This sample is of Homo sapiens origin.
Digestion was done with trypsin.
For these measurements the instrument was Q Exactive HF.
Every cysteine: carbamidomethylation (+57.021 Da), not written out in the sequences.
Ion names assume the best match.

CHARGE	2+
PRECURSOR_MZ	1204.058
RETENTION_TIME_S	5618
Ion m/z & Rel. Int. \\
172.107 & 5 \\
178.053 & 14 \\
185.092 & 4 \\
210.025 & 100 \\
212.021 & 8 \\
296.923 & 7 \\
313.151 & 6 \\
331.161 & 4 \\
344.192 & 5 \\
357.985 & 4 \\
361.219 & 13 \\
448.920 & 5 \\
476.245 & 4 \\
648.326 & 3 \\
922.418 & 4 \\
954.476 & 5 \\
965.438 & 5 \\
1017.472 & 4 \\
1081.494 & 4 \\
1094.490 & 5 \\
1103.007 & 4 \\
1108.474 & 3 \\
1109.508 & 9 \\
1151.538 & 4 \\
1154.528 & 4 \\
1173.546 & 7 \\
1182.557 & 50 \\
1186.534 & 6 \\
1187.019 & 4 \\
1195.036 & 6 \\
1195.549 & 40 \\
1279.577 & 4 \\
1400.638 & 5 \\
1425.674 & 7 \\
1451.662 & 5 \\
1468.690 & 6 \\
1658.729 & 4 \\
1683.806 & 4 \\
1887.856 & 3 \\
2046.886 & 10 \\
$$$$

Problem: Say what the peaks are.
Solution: {"y3": 361.219, "y4": 476.245, "y6": 648.326, "y10": 1154.528, "y13": 1468.690, "y17^2": 965.438, "y19^2": 1103.007, "b3": 331.161, "b12": 1400.638, "b14": 1658.729, "b18": 2046.886, "y3-NH3": 344.192, "y13-NH3": 1451.662, "y19-NH3^2": 1094.490, "b2-H2O": 185.092, "b3-H2O": 313.151, "b10-NH3": 1108.474, "b16-NH3^2": 922.418, "precursor-H2O^2": 1195.036, "precursor-NH3^2": 1195.549}

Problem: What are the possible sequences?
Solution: TTQFSCTLGEKFEETTADGR[+0.9840]K [90%]

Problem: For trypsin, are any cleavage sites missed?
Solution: Yes, 1; the enzyme did not cut after K11.

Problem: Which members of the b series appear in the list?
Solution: b3, b12, b14 and b18.